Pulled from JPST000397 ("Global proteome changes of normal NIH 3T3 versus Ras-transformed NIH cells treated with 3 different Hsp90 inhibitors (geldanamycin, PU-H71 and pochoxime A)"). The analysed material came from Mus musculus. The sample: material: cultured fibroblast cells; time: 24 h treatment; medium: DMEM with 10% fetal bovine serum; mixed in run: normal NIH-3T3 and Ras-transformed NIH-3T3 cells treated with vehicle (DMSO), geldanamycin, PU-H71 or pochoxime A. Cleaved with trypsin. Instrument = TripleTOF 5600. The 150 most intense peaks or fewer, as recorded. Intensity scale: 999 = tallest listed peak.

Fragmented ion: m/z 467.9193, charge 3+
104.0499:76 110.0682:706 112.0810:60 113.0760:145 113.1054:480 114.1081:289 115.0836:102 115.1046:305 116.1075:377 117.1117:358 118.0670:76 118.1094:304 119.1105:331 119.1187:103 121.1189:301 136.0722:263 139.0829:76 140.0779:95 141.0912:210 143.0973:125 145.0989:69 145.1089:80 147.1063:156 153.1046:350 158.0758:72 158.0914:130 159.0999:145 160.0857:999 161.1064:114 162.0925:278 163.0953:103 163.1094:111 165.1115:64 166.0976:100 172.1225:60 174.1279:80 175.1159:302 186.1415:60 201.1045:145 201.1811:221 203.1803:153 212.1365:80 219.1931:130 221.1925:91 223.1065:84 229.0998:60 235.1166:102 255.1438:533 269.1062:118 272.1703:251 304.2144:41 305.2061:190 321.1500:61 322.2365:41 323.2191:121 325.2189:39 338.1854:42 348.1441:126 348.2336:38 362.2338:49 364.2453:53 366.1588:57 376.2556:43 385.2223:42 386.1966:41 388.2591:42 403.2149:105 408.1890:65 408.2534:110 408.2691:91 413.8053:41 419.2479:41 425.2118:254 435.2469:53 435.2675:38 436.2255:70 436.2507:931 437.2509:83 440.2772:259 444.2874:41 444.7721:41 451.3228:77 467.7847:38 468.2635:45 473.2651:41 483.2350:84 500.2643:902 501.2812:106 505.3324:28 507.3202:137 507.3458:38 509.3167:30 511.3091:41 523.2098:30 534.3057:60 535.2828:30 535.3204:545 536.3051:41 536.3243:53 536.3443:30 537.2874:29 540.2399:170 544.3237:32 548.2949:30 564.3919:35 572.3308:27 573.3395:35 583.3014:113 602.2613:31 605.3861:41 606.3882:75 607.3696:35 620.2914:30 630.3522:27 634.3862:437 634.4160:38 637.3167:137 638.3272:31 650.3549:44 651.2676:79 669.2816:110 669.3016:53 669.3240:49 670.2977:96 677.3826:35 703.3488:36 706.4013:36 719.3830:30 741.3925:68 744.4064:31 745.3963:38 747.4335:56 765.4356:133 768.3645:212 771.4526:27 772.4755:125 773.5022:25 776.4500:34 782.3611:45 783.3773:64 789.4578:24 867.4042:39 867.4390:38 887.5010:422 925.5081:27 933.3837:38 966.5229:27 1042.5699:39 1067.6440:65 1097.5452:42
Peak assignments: imm. M = 104.0499; imm. H = 110.0682; tag reporter = 113.1054; tag reporter = 114.1081; tag reporter = 115.1046; tag reporter = 116.1075; tag reporter = 117.1117; tag reporter = 118.1094; tag reporter = 119.1105; tag reporter = 119.1187; tag reporter = 121.1189; y1-NH3 = 158.0914; y1 = 175.1159; y2-NH3 = 255.1438; y2 = 272.1703; int(MHP) = 366.1588; y3 = 403.2149; a1 = 408.2534; b1 = 436.2507; b1 M+1 = 437.2509; y4-NH3 = 483.2350; y4 = 500.2643; a2 = 507.3202; b2 = 535.3204; b2 M+1 = 536.3243; a3 = 606.3882; y5-NH3 = 620.2914; b3 = 634.3862; y5 = 637.3167; b4 = 765.4356; y6 = 768.3645; y7 = 867.4390
Likeliest peptide: [iTRAQ8plex]-MVVMHPMPR
How sure: 99%
PTMs: an iTRAQ 8-plex tag on the N-terminus | Calculated mass: 1400.7398 Da | Precursor error: -2.6 ppm | Explained intensity: 46% | Bond coverage: 8 of 8 | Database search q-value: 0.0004 | Protein: Multifunctional protein CAD (Cad, B2RQC6) | Position in protein: 2179-2187 | Residues the ladder does not order: none